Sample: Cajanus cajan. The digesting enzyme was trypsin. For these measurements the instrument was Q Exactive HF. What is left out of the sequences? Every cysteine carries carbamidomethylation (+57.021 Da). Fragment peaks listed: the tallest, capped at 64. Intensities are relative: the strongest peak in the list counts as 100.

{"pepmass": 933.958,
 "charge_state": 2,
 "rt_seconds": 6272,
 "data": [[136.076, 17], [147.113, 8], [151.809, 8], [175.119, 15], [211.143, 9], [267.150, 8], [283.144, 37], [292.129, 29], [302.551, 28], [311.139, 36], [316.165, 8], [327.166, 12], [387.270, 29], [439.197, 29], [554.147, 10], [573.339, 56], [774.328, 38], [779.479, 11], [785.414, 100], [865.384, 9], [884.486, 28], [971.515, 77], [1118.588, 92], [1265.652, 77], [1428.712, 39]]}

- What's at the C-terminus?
  Arginine, written R.

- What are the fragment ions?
  y1 = 175.119; y3 = 387.270; y5 = 573.339; y7 = 785.414; y8 = 884.486; y9 = 971.515; y10 = 1118.588; y11 = 1265.652; y12 = 1428.712; b2 = 311.139; b3 = 439.197; a2 = 283.144; int(YQ) = 292.129; imm Y = 136.076

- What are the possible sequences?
  FYQYFFSVPDADVIR, 99%

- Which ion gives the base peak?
  The ion y7 accounts for m/z 785.414: the last 7 residues (PDADVIR), charge 1+.